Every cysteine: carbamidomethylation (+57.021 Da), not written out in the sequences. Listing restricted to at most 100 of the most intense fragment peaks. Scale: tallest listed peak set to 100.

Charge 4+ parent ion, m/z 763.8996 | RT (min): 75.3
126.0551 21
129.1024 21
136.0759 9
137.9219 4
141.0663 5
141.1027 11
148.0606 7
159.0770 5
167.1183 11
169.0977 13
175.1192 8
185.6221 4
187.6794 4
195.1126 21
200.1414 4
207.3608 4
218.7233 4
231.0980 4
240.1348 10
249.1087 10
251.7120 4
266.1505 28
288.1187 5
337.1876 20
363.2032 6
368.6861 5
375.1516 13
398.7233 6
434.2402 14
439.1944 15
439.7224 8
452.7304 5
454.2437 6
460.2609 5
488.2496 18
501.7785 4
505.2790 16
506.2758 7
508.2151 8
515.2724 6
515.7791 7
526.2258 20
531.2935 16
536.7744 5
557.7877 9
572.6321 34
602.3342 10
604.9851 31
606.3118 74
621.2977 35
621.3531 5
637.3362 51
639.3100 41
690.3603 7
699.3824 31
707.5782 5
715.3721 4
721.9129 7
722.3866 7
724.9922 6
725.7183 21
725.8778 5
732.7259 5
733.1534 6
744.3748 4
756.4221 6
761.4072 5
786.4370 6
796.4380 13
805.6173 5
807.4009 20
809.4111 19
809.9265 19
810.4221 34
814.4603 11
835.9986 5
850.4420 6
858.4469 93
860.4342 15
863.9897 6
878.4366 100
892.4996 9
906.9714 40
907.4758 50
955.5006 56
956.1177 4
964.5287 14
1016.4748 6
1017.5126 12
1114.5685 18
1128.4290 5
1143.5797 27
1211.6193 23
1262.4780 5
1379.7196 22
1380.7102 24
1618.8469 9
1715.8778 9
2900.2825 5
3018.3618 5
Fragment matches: y1 at 175.1192, y6 at 722.3866, y7 at 809.4111, y9 at 1017.5126, y10 at 1114.5685, y10++ at 557.7877, y11 at 1211.6193, y11++ at 606.3118, y13 at 1379.7196, y13++ at 690.3603, y14++ at 725.8778, y16 at 1618.8469, y16++ at 809.9265, y17 at 1715.8778, y17++ at 858.4469, y17+++ at 572.6321, y18++ at 906.9714, y18+++ at 604.9851, y19++ at 955.5006, y19+++ at 637.3362, y22+++ at 725.7183, b4 at 439.1944, b5 at 526.2258, b6 at 639.3100, b7++ at 368.6861, b8 at 807.4009, b9 at 878.4366, b9++ at 439.7224, b10++ at 488.2496, b11++ at 536.7744, b12 at 1143.5797, b5-H2O at 508.2151, b6-H2O at 621.2977, b9-H2O at 860.4342, a9 at 850.4420, internal AS-H2O at 141.0663, internal PA-CO at 141.1027, internal AS at 159.0770, internal PP-CO at 167.1183, internal PA at 169.0977, internal PP at 195.1126, internal PAA at 240.1348, internal APP at 266.1505, internal PAAP at 337.1876, internal PPAP at 363.2032, internal PAAPP at 434.2402, internal PAAPPA at 505.2790, internal PPPPAA at 531.2935, imm. Y at 136.0759, y16++ isotope at 810.4221, y18++ isotope at 907.4758
Matches:
1. DSVHSLPAAPPAPPPPAAPAPPHASYAEIAR | very high, 99%
Mods: none
Cleavages seen: 20 of 30
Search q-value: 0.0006
Taxon: Trichoplusia ni

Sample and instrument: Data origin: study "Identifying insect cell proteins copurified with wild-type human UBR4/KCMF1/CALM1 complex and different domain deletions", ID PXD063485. Derived from Trichoplusia ni. Conditions of this sample: strain: High Five cells; material: purified recombinant human UBR4/KCMF1/CALM1 complex with copurified insect proteins; extract: HisTrap affinity and size-exclusion purification. Enzyme used for proteolysis: Asp-N. Precursors were fragmented using HCD; instrument: Orbitrap Exploris 480.